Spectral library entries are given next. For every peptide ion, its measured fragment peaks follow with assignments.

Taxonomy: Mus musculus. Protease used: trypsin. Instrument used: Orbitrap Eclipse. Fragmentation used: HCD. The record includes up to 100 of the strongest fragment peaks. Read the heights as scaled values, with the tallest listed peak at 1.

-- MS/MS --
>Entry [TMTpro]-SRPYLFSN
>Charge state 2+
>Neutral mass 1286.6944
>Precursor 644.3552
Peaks
120.081 : 0.187 = Imm-F | 181.602 : 0.030 | 203.066 : 0.111 = y2-NH3 | 207.113 : 0.040 | 220.093 : 0.178 = y2
230.171 : 0.045 | 233.129 : 0.139 | 233.165 : 0.035 | 235.108 : 0.059 | 261.124 : 0.175
261.160 : 0.032 | 274.678 : 0.035 | 314.691 : 0.150 | 367.162 : 0.044 = y3 | 374.208 : 0.170 = PYL internal
382.225 : 0.129 | 387.213 : 0.043 | 390.739 : 0.085 | 392.247 : 0.048 = b1 | 393.231 : 0.045
394.230 : 0.046 | 396.223 : 0.051 = b4-NH3²⁺ | 404.736 : 0.069 = b4²⁺ | 447.281 : 0.219 | 452.765 : 0.032 = b5-NH3²⁺
461.278 : 0.092 = b5²⁺ | 493.282 : 0.046 | 506.327 : 0.070 | 520.815 : 0.185 | 521.277 : 0.047 = PYLF internal
531.322 : 0.386 = b2-NH3 | 534.813 : 0.143 = b6²⁺ | 548.349 : 0.059 = b2 | 564.331 : 0.139 | 578.329 : 0.144 = b7²⁺
586.842 : 0.042 | 587.334 : 0.473 | 599.850 : 0.142 | 626.837 : 0.046 | 628.375 : 0.031 = b3-NH3
635.351 : 0.056 = p-H2O²⁺ | 635.843 : 0.918 = p-NH3²⁺ | 723.336 : 0.044 = y6-NH3 | 740.363 : 0.114 = y6 | 763.443 : 0.123
791.439 : 0.546 = b4-NH3 | 808.465 : 0.032 = b4 | 862.410 : 0.031 | 876.528 : 0.086 | 879.438 : 0.052 = y7-NH3
893.555 : 0.123 = a5 | 896.467 : 0.038 = y7 | 904.523 : 0.283 = b5-NH3 | 921.549 : 0.069 = b5 | 967.519 : 0.039
983.503 : 0.033 | 995.511 : 0.052 | 998.521 : 0.032 | 1000.532 : 0.033 | 1001.527 : 0.042
1012.526 : 0.129 | 1013.524 : 0.178 | 1015.537 : 0.076 | 1016.535 : 0.101 | 1018.544 : 0.146
1037.556 : 0.050 | 1038.555 : 0.062 | 1040.624 : 0.104 = a6 | 1041.511 : 0.033 | 1041.570 : 0.031
1043.575 : 0.055 | 1051.591 : 0.048 = b6-NH3 | 1055.530 : 0.042 | 1058.540 : 0.082 | 1068.619 : 0.037 = b6
1092.520 : 0.083 | 1095.531 : 0.037 | 1096.534 : 0.037 | 1097.547 : 0.052 | 1098.539 : 0.080
1109.542 : 0.469 | 1110.541 : 0.602 | 1112.552 : 0.238 | 1113.552 : 0.403 | 1115.560 : 0.566
1126.567 : 0.701 | 1127.567 : 1.000 | 1127.650 : 0.062 | 1129.577 : 0.362 | 1130.577 : 0.655
1132.586 : 0.843 | 1138.538 : 0.044 | 1140.543 : 0.039 | 1141.547 : 0.042 | 1143.556 : 0.034
1144.557 : 0.040 | 1155.563 : 0.050 | 1156.566 : 0.059 | 1160.580 : 0.037 | 1161.583 : 0.054
Reliability: near certain

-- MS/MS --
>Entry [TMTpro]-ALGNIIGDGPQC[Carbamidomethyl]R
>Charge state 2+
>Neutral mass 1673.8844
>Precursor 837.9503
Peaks
175.119 : 0.042 = y1 | 181.597 : 0.016 | 181.604 : 0.039 | 230.171 : 0.028 | 305.215 : 0.034 = tag ion
318.123 : 0.030 = y2-NH3 | 335.150 : 0.015 = y2 | 348.257 : 0.044 = a1 | 376.252 : 0.131 = b1 | 461.341 : 0.015 = a2
489.336 : 0.055 = b2 | 526.208 : 0.012 | 526.274 : 0.014 | 543.235 : 0.024 = y4-NH3 | 546.358 : 0.029 = b3
560.261 : 0.034 = y4 | 600.257 : 0.071 = y5-NH3 | 617.283 : 1.000 = y5 | 632.407 : 0.013 = a4 | 660.401 : 0.118 = b4
661.385 : 0.011 | 697.273 : 0.011 | 714.299 : 0.013 = y6-H2O | 715.284 : 0.015 = y6-NH3 | 732.310 : 0.013 = y6
745.490 : 0.031 = a5 | 772.305 : 0.033 = y7-NH3 | 773.485 : 0.109 = b5 | 789.332 : 0.052 = y7 | 828.944 : 0.018 = p-H2O²⁺
829.437 : 0.024 = p-NH3²⁺ | 885.388 : 0.011 = y8-NH3 | 886.569 : 0.055 = b6 | 902.416 : 0.044 = y8 | 943.592 : 0.016 = b7
1015.499 : 0.030 = y9 | 1058.618 : 0.132 = b8 | 1112.516 : 0.017 = y10-NH3 | 1115.638 : 0.024 = b9 | 1129.542 : 0.026 = y10
1186.564 : 0.094 = y11 | 1299.649 : 0.088 = y12 | 1370.685 : 0.028 | 1442.722 : 0.021 | 1445.732 : 0.033
1496.735 : 0.034 | 1499.741 : 0.023 | 1502.751 : 0.034 | 1513.757 : 0.167 | 1514.756 : 0.260
1516.767 : 0.134 | 1517.768 : 0.176 | 1519.777 : 0.180 | 1544.758 : 0.018 | 1548.771 : 0.018
Reliability: near certain